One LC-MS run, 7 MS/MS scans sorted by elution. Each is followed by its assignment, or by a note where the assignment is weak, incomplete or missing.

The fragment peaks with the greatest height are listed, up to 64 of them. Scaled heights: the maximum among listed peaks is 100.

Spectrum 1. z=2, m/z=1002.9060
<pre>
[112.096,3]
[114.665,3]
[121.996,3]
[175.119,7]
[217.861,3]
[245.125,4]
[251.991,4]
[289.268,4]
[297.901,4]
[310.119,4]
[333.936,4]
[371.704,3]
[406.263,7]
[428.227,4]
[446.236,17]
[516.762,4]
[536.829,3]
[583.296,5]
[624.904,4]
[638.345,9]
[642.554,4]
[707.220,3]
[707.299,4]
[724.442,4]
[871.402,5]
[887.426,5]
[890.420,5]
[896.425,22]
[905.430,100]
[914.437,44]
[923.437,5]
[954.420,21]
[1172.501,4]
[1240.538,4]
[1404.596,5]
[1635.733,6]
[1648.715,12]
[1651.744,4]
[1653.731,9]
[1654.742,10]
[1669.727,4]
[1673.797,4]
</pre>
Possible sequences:
1) [TMTpro]-TYS[Phospho]S[Phospho]SGSSGGSHPSSR, probability 0.25
2) [TMTpro]-TYS[Phospho]SSGS[Phospho]SGGSHPSSR, probability 0.20
3) [TMTpro]-TYS[Phospho]SS[Phospho]GSSGGSHPSSR, probability 0.20
4) [TMTpro]-TYSS[Phospho]S[Phospho]GSSGGSHPSSR, probability 0.05
5) none of these, probability 0.30
Localization is not certain.
Fragment assignments, taking the likeliest candidate: y(1) at 175.119, y(2)-NH3 at 245.125, b(1) at 406.263, y(4)-H2O at 428.227, y(4) at 446.236, y(5) at 583.296, b(3)-H3PO4 at 638.345, y(9) at 871.402

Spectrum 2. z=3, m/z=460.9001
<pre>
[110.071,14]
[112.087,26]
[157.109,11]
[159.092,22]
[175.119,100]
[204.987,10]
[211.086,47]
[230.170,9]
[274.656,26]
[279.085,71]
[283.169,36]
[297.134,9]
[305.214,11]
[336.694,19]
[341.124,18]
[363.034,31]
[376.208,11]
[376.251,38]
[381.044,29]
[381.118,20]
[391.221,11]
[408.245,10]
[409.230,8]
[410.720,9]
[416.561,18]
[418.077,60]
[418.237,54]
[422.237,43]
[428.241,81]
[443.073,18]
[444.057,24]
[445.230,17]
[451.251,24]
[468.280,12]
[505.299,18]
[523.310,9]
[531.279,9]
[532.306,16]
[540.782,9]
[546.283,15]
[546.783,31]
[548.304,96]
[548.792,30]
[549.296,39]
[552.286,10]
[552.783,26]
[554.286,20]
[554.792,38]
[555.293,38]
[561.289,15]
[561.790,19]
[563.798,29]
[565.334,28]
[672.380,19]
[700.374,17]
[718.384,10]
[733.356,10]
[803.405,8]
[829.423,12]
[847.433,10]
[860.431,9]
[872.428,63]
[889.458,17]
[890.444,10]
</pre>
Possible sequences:
1) [TMTpro]-ASS[Phospho]WPHRR, probability 0.75
2) [TMTpro]-AS[Phospho]SWPHRR, probability 0.20
Localization is not certain.
Species: Homo sapiens
Fragment assignments, taking the likeliest candidate: Imm-H at 110.071, Imm-R-NH3 at 112.087, y(1)-H2O at 157.109, Imm-W at 159.092, y(1) at 175.119, y(4)-NH3++ at 274.656, y(4)++ at 283.169, tag ion at 305.214, y(5)++ at 376.208, b(1) at 376.251, int(PHR) at 391.221, y(6)-H3PO4++ at 410.720, parent-H3PO4+++ at 428.241, y(3)-NH3 at 451.251, y(3) at 468.280, b(3)-H3PO4 at 532.306, y(4)-NH3 at 548.304, y(4) at 565.334, b(4)-H3PO4 at 718.384

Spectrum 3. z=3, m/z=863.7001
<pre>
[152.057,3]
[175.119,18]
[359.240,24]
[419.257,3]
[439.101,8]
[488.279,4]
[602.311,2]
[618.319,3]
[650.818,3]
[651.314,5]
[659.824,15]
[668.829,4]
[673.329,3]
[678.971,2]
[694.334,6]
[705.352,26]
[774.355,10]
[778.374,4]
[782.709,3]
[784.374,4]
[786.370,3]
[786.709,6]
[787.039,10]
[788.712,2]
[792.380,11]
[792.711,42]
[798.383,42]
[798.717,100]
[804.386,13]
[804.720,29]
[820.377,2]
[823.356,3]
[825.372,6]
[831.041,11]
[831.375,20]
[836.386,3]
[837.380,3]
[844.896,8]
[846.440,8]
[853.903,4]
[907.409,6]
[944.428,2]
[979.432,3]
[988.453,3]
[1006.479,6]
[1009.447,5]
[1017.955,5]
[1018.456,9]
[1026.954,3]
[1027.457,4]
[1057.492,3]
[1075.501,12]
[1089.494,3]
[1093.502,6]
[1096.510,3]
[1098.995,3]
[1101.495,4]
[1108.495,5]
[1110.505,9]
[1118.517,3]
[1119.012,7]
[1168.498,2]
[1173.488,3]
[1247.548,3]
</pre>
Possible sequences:
1) [TMTpro]-NS[Phospho]SRDSGRGDS[Phospho]VSDSGSDALR, probability 0.70
2) [TMTpro]-NSS[Phospho]RDSGRGDS[Phospho]VSDSGSDALR, probability 0.30
Localization is not certain.
Species: Homo sapiens
Fragment assignments, taking the likeliest candidate: y(1) at 175.119, y(3) at 359.240, b(1) at 419.257, b(2)-H3PO4 at 488.279, b(9)-H3PO4++ at 602.311, y(6) at 618.319, b(10)-H3PO4++ at 659.824, y(7) at 705.352, y(16)-H3PO4++ at 774.355, y(8) at 820.377, parent-H3PO4+++ at 831.041, parent-H3PO4+++ 13C at 831.375, b(5)-H3PO4 at 846.440, y(9) at 907.409, y(10) at 1006.479, y(11)-H3PO4 at 1075.501, y(11) at 1173.488, y(13)-H3PO4 at 1247.548

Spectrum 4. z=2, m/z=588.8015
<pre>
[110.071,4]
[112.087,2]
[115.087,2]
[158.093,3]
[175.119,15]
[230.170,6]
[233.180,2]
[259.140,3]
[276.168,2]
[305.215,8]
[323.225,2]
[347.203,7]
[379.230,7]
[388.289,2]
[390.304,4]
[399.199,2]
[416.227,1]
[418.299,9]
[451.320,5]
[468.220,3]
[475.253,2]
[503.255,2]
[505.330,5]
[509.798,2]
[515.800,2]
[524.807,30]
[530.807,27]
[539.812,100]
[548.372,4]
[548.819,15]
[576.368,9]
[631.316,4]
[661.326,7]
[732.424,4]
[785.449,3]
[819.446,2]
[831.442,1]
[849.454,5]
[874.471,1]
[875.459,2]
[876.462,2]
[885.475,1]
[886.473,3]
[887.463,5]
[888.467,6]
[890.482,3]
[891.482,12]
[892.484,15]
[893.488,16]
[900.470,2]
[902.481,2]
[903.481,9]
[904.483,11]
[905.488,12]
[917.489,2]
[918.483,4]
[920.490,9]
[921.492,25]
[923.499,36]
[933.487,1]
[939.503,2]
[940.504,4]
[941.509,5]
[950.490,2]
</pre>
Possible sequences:
1) [TMTpro]-ISASS[Phospho]ATR, probability 0.80
2) [TMTpro]-ISAS[Phospho]SATR, probability 0.15
Localization is not certain.
Species: Homo sapiens
Fragment assignments, taking the likeliest candidate: Imm-R-NH3 at 112.087, y(1)-NH3 at 158.093, y(1) at 175.119, y(2)-NH3 at 259.140, y(2) at 276.168, tag ion at 305.215, y(3) at 347.203, a(1) at 390.304, y(4)-H3PO4 at 416.227, b(1) at 418.299, y(5)-H3PO4 at 503.255, b(2) at 505.330, parent-H3PO4++ at 539.812, a(3) at 548.372, b(3) at 576.368, y(7)-H3PO4 at 661.326, b(5)-H3PO4 at 732.424

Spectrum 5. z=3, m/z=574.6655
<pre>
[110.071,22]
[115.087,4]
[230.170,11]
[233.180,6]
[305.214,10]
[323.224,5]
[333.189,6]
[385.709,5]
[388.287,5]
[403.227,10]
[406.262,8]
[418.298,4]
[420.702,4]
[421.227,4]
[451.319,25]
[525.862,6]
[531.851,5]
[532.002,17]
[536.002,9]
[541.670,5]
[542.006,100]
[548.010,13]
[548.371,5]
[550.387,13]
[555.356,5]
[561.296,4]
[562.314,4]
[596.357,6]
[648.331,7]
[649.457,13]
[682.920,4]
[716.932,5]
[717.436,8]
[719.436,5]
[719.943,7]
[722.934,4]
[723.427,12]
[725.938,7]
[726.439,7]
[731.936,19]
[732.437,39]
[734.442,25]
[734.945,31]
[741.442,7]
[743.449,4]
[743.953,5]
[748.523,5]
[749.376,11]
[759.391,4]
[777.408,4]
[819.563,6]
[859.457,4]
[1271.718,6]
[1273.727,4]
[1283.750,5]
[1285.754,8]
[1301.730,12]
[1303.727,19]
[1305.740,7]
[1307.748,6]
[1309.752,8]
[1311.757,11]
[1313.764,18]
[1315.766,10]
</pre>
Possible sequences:
1) [TMTpro]-TSS[Phospho]SRAVVVK[TMTpro], probability 0.50
2) [TMTpro]-TS[Phospho]SSRAVVVK[TMTpro], probability 0.45
Localization is not certain.
Species: Homo sapiens
Fragment assignments, taking the likeliest candidate: tag ion at 305.214, b(5)-H3PO4++ at 403.227, b(1) at 406.262, y(1) at 451.319, y(7)++ at 531.851, parent-H3PO4+++ at 542.006, y(2) at 550.387, b(3)-H3PO4 at 562.314, y(3) at 649.457, y(4) at 748.523, y(5) at 819.563

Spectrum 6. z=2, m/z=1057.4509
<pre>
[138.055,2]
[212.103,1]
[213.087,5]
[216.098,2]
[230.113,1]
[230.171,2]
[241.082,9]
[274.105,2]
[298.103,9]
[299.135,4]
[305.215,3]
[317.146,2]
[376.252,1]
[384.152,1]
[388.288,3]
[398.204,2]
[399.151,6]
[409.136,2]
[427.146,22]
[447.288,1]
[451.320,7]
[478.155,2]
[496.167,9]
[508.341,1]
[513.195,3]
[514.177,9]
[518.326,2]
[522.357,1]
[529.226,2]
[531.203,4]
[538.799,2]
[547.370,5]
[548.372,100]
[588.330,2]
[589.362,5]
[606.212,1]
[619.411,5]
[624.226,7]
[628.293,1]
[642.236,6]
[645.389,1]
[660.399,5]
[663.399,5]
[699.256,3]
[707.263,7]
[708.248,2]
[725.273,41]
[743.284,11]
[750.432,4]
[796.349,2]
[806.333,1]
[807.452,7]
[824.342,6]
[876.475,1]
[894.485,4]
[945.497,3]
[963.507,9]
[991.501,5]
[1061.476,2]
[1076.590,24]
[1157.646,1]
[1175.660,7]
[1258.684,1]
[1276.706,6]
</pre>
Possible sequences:
1) [Acetyl]-S[Phospho]EGESQTVLS[Phospho]SGSDPK[TMTpro], probability 0.95
Precursor error: +2.2 ppm | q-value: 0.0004 | Species: Homo sapiens
Fragment assignments: int(QT-H2O) at 212.103, int(DP) at 213.087, int(SQ) at 216.098, int(QT) at 230.113, b(2)-H3PO4 at 241.082, int(GES) at 274.105, b(3)-H3PO4 at 298.103, int(SQT-H2O) at 299.135, tag ion at 305.215, int(SQT) at 317.146, b(4)-H3PO4 at 427.146, y(1) at 451.320, b(5)-H3PO4 at 514.177, y(8)-H3PO4++ at 538.799, y(2) at 548.372, y(9)-H3PO4++ at 588.330, b(6)-H3PO4 at 642.236, y(3)-H2O at 645.389, y(3) at 663.399, b(7)-H3PO4 at 743.284, y(4) at 750.432, y(5) at 807.452, y(6)-H2O at 876.475, y(6) at 894.485, y(7)-H3PO4 at 963.507, y(7) at 1061.476, y(8)-H3PO4 at 1076.590, y(9)-H3PO4 at 1175.660, y(10)-H3PO4 at 1276.706

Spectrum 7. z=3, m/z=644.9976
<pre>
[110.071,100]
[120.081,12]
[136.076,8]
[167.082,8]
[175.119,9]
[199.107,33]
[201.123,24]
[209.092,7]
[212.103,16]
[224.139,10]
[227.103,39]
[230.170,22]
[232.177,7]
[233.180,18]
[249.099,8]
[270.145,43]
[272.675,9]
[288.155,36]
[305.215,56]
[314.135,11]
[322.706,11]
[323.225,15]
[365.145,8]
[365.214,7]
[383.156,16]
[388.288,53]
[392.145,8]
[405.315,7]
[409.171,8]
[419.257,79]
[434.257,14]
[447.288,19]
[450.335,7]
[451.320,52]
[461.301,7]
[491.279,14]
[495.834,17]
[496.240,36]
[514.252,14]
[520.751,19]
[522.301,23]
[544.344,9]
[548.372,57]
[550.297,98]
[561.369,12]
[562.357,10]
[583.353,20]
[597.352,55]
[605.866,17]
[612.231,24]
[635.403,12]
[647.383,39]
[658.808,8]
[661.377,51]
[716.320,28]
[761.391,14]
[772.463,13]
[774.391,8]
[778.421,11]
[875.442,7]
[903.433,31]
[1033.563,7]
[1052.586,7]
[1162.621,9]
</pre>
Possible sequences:
1) [TMTpro]-NMPNK[TMTpro]QPESS[Phospho]L, probability 0.85
2) [TMTpro]-NMPNK[TMTpro]QPES[Phospho]SL, probability 0.15
Localization is not certain.
Precursor error: +1.9 ppm | Species: Homo sapiens
Fragment assignments, taking the likeliest candidate: y(2)-H3PO4 at 201.123, y(3)-H3PO4 at 288.155, tag ion at 305.215, int(PES) at 314.135, b(1) at 419.257, y(5)-H3PO4 at 514.252, a(2) at 522.301, b(2) at 550.297, b(5)++ at 597.352, y(5) at 612.231, b(6)++ at 661.377, b(4) at 761.391, int(PNK[TMTpro]Q) at 772.463

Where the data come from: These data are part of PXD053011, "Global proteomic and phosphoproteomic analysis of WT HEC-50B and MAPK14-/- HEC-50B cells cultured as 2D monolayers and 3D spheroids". Origin (species): Homo sapiens. The study asks how 3D spheroid culture, which mimics malignant peritoneal effusion, changes the proteome and phosphoproteome of high grade endometrial carcinoma cells, and whether the kinase MAPK14 (p38a) is needed for these changes. Wild type and MAPK14 knockout HEC-50B cells were grown as 2D monolayers or 3D spheroids for 12 days in biological triplicate, then TMTpro 16plex labelled and pooled. These runs are the phosphopeptide-enriched fractions of the pooled plex. The sample: strain: HEC-50B; material: cells; time: 12 days culture; extract: phosphopeptides (Fe-NTA enrichment); mixed conditions: wild type and MAPK14 knockout, 2D monolayer and 3D spheroid; fraction: 1. Peptides were generated by digestion with trypsin. Mass spectrometer: Orbitrap Exploris 480. Fragmentation method: HCD.